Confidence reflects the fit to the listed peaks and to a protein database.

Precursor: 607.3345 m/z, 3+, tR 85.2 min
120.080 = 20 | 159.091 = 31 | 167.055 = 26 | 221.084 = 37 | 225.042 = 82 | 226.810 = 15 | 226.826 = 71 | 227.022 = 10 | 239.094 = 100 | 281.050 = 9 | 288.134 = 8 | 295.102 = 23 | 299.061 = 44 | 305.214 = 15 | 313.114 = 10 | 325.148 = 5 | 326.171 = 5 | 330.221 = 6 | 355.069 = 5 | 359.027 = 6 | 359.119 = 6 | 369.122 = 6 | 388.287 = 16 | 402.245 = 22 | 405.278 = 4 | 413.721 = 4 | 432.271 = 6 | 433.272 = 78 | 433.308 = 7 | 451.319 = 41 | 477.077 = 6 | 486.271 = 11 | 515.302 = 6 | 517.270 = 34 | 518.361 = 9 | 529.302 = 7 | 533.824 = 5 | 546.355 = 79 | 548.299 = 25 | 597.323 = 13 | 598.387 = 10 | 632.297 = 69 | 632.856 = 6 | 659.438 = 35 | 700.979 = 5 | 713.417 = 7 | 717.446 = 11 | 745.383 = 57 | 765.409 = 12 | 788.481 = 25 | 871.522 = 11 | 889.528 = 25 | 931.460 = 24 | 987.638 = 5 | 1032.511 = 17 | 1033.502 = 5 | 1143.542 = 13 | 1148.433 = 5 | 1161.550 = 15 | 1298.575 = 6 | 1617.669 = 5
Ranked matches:
1. (+304.21)-QILETWIDDQVR (99%)
PTMs: a TMTpro tag on the N-terminus | Chemical formula: C75[13C]7H131N19[15N]2O25 | Cleavages seen: 9 of 11 | Source protein: Cytochrome c domain-containing protein (Bd2327, Q6MKQ8) | Position in protein: 108-119 | Residues the ladder does not order: Q10-R12
Identified fragments:
159.091 Imm-W
288.134 internal TW
305.214 whole tag
359.119 internal DDQ
402.245 y3
405.278 a1
433.272 b1
517.270 y4
518.361 a2
546.355 b2
632.297 y5
659.438 b3
745.383 y6
788.481 b4
871.522 b5-H2O
889.528 b5
931.460 y7
1032.511 y8
1143.542 y9-H2O
1161.550 y9

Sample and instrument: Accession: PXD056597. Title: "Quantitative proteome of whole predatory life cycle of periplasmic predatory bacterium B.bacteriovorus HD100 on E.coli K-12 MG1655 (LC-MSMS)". The sample analysed here came from Bdellovibrio bacteriovorus HD100. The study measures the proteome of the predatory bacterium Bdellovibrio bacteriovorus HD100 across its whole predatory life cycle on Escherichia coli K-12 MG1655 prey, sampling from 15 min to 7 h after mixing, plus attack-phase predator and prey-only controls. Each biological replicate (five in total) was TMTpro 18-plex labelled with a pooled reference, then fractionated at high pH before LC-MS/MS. Experimental condition: strain: HD100 and K-12 MG1655; material: cell pellet; genotype: wild type; medium: Ca/HEPES buffer. The peptides come from proteins digested with trypsin. What were the spectra measured on? Orbitrap Fusion Lumos.